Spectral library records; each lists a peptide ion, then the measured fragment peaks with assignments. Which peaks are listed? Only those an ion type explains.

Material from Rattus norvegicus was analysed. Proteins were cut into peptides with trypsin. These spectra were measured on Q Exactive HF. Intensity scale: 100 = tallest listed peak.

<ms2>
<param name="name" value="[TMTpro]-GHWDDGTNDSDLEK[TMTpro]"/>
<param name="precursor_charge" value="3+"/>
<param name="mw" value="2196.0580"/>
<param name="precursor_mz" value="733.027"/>
<MZ>110.071 159.092 305.215 362.236 451.320 471.300 499.295 562.352 580.363 657.380 685.374 693.447 800.401 808.474 895.506 915.428 944.455 972.450 1010.535 1055.487 1073.497 1169.527 1187.540 1282.645 1284.550 1302.568 1486.609 1504.627</MZ>
<height>16 42 20 19 71 23 90 13 74 17 24 46 100 31 29 55 9 30 16 20 12 10 12 9 15 29 28 38</height>
<annotation>"imm H" "imm W" "cleaved tag" "b1" "y1" "a2" "b2" "y2-H2O" "y2" "a3" "b3" "y3" "b4" "y4" "y5" "b5" "a6" "b6" "y6" "b7-H2O" "b7" "b8-H2O" "b8" "y9" "b9-H2O" "b9" "b11-H2O" "b11"</annotation>
</ms2>
Assignment confidence: 99%